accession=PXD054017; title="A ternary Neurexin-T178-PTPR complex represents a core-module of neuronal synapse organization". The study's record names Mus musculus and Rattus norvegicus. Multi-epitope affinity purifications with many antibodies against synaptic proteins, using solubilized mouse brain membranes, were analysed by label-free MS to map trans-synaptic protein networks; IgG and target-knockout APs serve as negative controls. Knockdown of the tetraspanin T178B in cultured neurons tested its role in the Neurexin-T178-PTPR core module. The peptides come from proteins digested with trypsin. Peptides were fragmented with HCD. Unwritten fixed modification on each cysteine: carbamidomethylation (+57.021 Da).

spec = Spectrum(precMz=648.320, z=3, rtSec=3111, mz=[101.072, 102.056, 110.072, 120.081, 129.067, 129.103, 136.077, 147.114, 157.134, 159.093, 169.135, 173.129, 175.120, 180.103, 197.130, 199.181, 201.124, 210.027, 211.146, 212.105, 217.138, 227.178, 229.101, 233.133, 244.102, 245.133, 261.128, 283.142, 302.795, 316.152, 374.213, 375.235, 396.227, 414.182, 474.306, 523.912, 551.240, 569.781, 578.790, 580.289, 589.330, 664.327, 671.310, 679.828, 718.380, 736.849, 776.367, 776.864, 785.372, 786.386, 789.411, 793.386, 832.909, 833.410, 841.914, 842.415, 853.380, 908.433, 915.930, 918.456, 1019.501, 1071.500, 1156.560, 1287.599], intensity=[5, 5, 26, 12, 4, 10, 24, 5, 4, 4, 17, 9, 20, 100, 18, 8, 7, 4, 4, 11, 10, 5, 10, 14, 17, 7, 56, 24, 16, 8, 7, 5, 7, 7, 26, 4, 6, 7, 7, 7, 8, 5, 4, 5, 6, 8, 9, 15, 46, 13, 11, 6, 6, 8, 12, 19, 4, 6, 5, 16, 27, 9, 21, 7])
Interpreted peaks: 261.128 [b2]; 785.372 [y14++]; 1019.501 [y9]; 474.306 [y4]; 110.072 [imm. H]; 283.142 [PNA internal]; 1156.560 [y10]; 175.120 [y1]; 842.415 [y15++ iso1]; 197.130 [b2-CH4SO]; 918.456 [y8]; 776.864 [y14-NH3++]; 233.133 [a2]; 841.914 [y15++]; 212.105 [PN internal]; 789.411 [y7]; 776.367 [y14-H2O++]; 173.129 [SL-CO internal]; 589.330 [y5]; 736.849 [y13++]; 833.410 [y15-NH3++]; 569.781 [y10-H2O++]; 201.124 [SL internal]; 374.213 [b3]; 578.790 [y10++]; 1287.599 [y11]; 414.182 [PNAM internal]; 396.227 [LPNA internal]; 718.380 [y6]; 832.909 [y15-H2O++]; 551.240 [PNAMH internal]; 375.235 [y3]; 102.056 [imm. E]; 679.828 [y12++]; 211.146 [LP internal]; 671.310 [y12-NH3++]
Proposed peptide: IM[Oxidation]LPNAMHTEAEDVSLR
Conf.: 0.99
PTMs: oxidation on M2 | Chemical formula: C81H135N23O28S2 | Bonds covered: 14 of 16 | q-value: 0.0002 | Order taken from the database: I1-M2, S15-L16